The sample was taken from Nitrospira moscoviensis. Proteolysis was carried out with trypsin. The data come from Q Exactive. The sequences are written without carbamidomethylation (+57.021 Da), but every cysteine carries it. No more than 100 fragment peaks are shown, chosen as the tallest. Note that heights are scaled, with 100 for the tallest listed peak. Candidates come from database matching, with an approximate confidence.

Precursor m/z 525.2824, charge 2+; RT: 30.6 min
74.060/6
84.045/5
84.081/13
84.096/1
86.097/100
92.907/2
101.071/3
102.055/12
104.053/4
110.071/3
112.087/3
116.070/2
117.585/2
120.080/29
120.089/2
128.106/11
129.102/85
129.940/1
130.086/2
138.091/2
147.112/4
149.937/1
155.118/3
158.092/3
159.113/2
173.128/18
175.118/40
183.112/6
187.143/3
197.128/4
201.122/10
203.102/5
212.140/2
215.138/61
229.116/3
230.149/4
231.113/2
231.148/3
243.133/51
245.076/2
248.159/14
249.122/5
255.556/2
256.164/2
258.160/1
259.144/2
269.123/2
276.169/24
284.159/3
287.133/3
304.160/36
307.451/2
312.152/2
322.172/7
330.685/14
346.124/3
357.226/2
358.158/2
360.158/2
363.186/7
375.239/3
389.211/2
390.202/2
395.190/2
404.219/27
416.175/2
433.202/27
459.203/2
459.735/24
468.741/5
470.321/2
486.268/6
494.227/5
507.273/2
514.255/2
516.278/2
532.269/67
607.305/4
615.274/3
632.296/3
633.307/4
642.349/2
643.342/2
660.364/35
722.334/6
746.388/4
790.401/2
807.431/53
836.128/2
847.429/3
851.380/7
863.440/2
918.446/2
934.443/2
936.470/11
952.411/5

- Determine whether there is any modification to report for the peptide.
  None.

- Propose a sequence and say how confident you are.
  LEFKVEER
ID confidence: secure

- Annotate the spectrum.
  86.097 = L/I immonium, 532.269 = y4, 215.138 = a2, 807.431 = y6, 243.133 = b2, 175.118 = y1, 304.160 = y2, 660.364 = y5, 120.080 = F immonium, 433.202 = y3, 404.219 = y6(2+), 276.169 = FK internal, 459.735 = y7-H2O(2+), 330.685 = y5(2+), 84.081 = K-NH3 immonium, 102.055 = E immonium, 936.470 = y7, 322.172 = y5-NH3(2+), 84.045 = E-H2O immonium, 468.741 = y7(2+), 287.133 = y2-NH3, 112.087 = R-NH3 immonium, 229.116 = VE internal, 375.239 = FKV internal, 158.092 = y1-NH3, 516.278 = precursor-H2O(2+), 358.158 = VEE internal, 643.342 = y5-NH3, 790.401 = y6-NH3, 416.175 = y3-NH3, 642.349 = y5-H2O, 390.202 = b3, 514.255 = y4-H2O
Likely interfering peptide: VTEDLMDTK [z=2] - 147.112 = y1, 201.122 = b2, 248.159 = y2, 363.186 = y3, 494.227 = y4, 607.305 = y5, 722.334 = y6, 851.380 = y7